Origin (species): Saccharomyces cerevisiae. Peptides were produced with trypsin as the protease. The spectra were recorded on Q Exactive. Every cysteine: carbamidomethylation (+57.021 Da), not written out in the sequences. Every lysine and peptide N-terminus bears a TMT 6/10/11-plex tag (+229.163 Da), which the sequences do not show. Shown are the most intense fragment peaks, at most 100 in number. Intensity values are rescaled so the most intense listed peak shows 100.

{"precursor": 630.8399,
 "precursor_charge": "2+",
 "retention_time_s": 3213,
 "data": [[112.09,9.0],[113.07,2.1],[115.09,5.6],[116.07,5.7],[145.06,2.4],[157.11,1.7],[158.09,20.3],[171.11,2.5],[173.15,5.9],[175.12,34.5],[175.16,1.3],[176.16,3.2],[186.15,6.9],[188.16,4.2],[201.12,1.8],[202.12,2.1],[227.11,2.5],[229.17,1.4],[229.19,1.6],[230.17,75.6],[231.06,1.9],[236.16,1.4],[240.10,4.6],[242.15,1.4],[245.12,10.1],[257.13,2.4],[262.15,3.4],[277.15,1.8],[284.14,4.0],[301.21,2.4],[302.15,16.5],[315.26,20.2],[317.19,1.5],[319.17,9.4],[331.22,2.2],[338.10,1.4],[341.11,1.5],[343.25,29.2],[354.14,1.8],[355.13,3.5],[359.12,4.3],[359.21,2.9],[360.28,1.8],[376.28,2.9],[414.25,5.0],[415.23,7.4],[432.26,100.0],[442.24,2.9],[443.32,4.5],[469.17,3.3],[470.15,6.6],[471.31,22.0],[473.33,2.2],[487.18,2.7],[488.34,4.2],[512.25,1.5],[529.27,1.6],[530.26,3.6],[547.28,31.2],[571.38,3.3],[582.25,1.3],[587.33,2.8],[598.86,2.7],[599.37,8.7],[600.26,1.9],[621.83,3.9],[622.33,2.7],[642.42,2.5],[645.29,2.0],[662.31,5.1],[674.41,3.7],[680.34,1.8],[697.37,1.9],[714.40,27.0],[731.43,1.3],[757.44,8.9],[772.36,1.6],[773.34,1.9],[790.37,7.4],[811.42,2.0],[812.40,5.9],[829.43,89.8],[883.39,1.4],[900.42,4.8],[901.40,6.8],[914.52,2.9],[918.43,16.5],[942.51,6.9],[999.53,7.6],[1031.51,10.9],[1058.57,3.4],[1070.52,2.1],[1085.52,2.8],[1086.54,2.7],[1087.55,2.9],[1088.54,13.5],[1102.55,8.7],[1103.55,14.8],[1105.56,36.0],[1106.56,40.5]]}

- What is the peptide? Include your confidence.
  1. LQQDDIGSR	99%

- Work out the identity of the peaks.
  112.09 immonium R-NH3
145.06 internal-GS
157.11 y1-H2O
158.09 y1-NH3
171.11 internal-IG
175.12 y1
230.17 tag ion
231.06 internal-DD
245.12 y2-NH3
257.13 internal-QQ
262.15 y2
302.15 y3-NH3
315.26 a1
319.17 y3
343.25 b1
359.12 internal-QDD
414.25 y4-H2O
415.23 y4-NH3
432.26 y4
443.32 a2
471.31 b2
487.18 internal-QQDD
529.27 y5-H2O
530.26 y5-NH3
547.28 y5
571.38 a3
599.37 b3
621.83 prec-H2O 2+
622.33 prec-NH3 2+
645.29 y6-NH3
662.31 y6
697.37 b4-NH3
714.40 b4
772.36 y7-H2O
773.34 y7-NH3
790.37 y7
811.42 b5-H2O
812.40 b5-NH3
829.43 b5
900.42 y8-H2O
901.40 y8-NH3
914.52 a6
918.43 y8
942.51 b6
999.53 b7

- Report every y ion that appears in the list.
  y1, y2, y3, y4, y5, y6, y7 and y8.